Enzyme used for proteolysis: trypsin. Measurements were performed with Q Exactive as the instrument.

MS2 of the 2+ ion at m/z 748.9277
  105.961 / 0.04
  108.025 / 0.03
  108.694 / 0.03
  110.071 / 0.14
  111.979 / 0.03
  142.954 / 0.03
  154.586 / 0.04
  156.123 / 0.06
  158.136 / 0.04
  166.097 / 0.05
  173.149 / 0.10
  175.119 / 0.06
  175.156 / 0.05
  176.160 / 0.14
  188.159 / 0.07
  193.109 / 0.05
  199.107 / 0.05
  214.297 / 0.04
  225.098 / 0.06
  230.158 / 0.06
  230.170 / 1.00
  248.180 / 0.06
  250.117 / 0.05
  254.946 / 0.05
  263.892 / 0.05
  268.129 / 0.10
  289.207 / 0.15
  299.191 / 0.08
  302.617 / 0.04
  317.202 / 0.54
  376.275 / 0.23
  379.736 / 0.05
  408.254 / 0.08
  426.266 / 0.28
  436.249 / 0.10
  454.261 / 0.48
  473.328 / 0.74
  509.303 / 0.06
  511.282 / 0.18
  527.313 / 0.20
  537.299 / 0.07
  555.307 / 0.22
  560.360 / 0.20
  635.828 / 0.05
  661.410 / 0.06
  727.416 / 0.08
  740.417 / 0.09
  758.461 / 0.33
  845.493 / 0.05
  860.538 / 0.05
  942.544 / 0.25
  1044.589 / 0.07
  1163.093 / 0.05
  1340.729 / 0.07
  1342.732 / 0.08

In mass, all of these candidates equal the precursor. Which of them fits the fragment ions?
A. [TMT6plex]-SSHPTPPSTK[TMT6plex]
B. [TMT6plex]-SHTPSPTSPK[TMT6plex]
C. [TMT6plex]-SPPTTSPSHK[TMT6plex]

B

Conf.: 0.99
Explained peaks: 376.275 is y1, 473.328 is y2, 560.360 is y3, 661.410 is y4, 758.461 is y5, 379.736 is y5²⁺, 845.493 is y6, 942.544 is y7, 317.202 is b1, 454.261 is b2, 555.307 is b3, 436.249 is b2-H2O, 537.299 is b3-H2O, 289.207 is a1, 426.266 is a2, 527.313 is a3, 740.417 is prec-NH3²⁺, 199.107 is TP internal, 110.071 is immonium H, 230.170 is tag ion